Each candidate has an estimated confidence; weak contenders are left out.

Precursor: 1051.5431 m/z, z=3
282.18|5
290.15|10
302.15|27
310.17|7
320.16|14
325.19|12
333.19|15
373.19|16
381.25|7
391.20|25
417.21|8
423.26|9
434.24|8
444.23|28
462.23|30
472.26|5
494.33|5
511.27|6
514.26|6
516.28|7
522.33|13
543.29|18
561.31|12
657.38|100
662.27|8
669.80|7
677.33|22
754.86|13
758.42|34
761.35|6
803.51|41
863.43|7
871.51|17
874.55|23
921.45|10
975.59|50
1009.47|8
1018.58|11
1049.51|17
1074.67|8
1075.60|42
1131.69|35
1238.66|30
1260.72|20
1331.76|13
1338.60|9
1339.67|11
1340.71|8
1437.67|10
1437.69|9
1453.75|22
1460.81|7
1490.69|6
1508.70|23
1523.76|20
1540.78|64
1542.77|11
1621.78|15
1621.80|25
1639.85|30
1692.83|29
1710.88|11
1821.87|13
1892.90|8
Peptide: LRDEYPFGASSDVALAEAEGVTAPAIVLYK
Chance of being right: 99%
Other contenders: none in contention
Mods: none
Precursor mass error: -0.1 ppm
Matched intensity: 53%
Bond coverage: 19 of 29
Taxon: Sordaria macrospora
Measured neutral mass: 3151.607 Da
Order not shown by the fragments: L1-E4, P6-F7, G8-A9, S10-D12, P24-I26, Y29-K30
Interpreted peaks:
282.18|5 (int. PAI)
290.15|10 (?)
302.15|27 (int. PFG)
310.17|7 (y2+)
320.16|14 (?)
325.19|12 (?)
333.19|15 (?)
373.19|16 (int. PFGA)
381.25|7 (int. PAIV)
391.20|25 (?)
417.21|8 (?)
423.26|9 (y3+)
434.24|8 (?)
444.23|28 (?)
462.23|30 (?)
472.26|5 (?)
494.33|5 (int. PAIVL)
511.27|6 (?)
514.26|6 (b4+)
516.28|7 (?)
522.33|13 (y4+)
543.29|18 (?)
561.31|12 (?)
657.38|100 (y13-H2O++)
662.27|8 (?)
669.80|7 (b12++)
677.33|22 (b5+)
754.86|13 (b14++)
758.42|34 (?)
761.35|6 (?)
803.51|41 (y7+)
863.43|7 (?)
871.51|17 (?)
874.55|23 (y8+)
921.45|10 (b7+)
975.59|50 (y9+)
1009.47|8 (?)
1018.58|11 (?)
1049.51|17 (b9+)
1074.67|8 (y10+)
1075.60|42 (?)
1131.69|35 (y11+)
1238.66|30 (y25++)
1260.72|20 (y12+)
1331.76|13 (y13+)
1338.60|9 (b12+)
1339.67|11 (?)
1340.71|8 (?)
1437.67|10 (b13+)
1437.69|9 (?)
1453.75|22 (?)
1460.81|7 (y14+)
1490.69|6 (b14-H2O+)
1508.70|23 (b14+)
1523.76|20 (?)
1540.78|64 (?)
1542.77|11 (?)
1621.78|15 (b15+)
1621.80|25 (?)
1639.85|30 (?)
1692.83|29 (b16+)
1710.88|11 (?)
1821.87|13 (b17+)
1892.90|8 (b18+)

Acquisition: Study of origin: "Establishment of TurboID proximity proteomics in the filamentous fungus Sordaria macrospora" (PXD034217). The sample under study is from Sordaria macrospora. The study establishes TurboID-based proximity labeling (BioID) in the filamentous fungus Sordaria macrospora, using the STRIPAK complex interactor SCI1 as bait. Four biological replicates of a deletion strain complemented with SCI1-TurboID and four of a control strain expressing free TurboID were biotin-boosted, and biotinylated proteins were affinity-enriched and quantified label-free. Recorded for this sample: material: mycelium; medium: Sordaria Westergaard's medium with 50 nM biotin and 40 mg/L arginine; time: 4 days growth; treatment: biotin boost 10 µM, 30 min; extract: biotin affinity purification (Strep-Tactin). The proteins were cleaved with trypsin. Instrument for these spectra: Q Exactive HF. Multiply charged fragments may be listed at their singly charged m/z, since the data were charge-deconvoluted.